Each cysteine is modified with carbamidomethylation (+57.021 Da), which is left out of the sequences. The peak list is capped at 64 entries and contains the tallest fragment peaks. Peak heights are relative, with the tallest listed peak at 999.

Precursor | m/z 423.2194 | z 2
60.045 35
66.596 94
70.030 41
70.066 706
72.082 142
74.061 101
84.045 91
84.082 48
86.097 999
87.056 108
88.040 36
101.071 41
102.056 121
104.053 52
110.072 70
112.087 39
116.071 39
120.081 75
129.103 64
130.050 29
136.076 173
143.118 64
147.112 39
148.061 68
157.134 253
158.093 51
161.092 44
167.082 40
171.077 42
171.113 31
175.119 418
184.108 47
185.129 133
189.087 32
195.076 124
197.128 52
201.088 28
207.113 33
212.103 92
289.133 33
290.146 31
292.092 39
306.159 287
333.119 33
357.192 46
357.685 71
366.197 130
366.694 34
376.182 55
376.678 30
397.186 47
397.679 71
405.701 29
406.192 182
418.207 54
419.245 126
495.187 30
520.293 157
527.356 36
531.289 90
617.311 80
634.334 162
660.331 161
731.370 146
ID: NPNTLMR (high)
Chemical formula: C34H60N12O11S | Monoisotopic mass: 844.4225 Da | Precursor mass error: +2.0 ppm | Intensity explained: 56% | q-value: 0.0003 | From protein: Uncharacterized protein (MXAN_3953, Q1D5E0)
Interpreted peaks:
  70.066 P immonium
  74.061 T immonium
  86.097 L/I immonium
  87.056 a1
  104.053 M immonium
  112.087 R-17 immonium
  158.093 y1-17
  175.119 y1
  184.108 a2
  195.076 b2-17
  212.103 b2
  289.133 y2-17
  306.159 y2
  357.192 y6-18^2
  357.685 y6-17^2
  366.197 y6^2
  419.245 y3
  520.293 y4
  617.311 y5-17
  634.334 y5

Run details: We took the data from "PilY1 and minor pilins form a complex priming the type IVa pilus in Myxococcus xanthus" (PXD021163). The origin of the sample is Myxococcus xanthus DK 1622. Sample details: strain: DK1622 derivative. Proteolysis: trypsin. Analysis was carried out on Q Exactive.